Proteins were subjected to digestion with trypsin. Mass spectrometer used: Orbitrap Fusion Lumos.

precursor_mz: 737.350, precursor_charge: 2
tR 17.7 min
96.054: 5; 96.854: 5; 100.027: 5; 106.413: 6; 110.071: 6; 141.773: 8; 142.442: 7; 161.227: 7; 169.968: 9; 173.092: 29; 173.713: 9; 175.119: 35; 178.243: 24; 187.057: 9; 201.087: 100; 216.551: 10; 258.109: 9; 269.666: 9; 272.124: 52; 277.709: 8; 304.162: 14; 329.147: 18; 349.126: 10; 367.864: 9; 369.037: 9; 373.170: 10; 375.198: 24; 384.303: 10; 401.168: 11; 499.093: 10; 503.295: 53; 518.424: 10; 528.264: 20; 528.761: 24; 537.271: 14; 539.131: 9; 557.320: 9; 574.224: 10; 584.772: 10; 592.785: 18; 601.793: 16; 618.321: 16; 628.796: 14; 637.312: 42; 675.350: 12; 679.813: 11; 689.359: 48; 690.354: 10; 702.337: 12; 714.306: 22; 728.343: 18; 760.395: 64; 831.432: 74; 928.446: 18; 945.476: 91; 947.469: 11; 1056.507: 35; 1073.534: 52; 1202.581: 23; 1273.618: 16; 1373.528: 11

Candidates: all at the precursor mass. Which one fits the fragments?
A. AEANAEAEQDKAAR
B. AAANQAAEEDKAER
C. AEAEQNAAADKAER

C. b and y ions matched in the spectrum: 7 for A, 5 for B and 19 for C.

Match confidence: very high, 99%
Peak identities:
201.087 → b2
945.476 → y9
831.432 → y8
760.395 → y7
503.295 → y4
1073.534 → y10
272.124 → b3
689.359 → y6
637.312 → y12++
175.119 → y1
1056.507 → y10-NH3
173.092 → a2
375.198 → y3
528.761 → y10-NH3++
1202.581 → y11
714.306 → b7
528.264 → y10-H2O++
928.446 → y9-NH3
728.343 → precursor-H2O++
329.147 → internal AEQ
592.785 → y11-H2O++
618.321 → y5
601.793 → y11++
1273.618 → y12
537.271 → y10++
304.162 → y2
628.796 → y12-NH3++
401.168 → b4
373.170 → a4
258.109 → internal EQ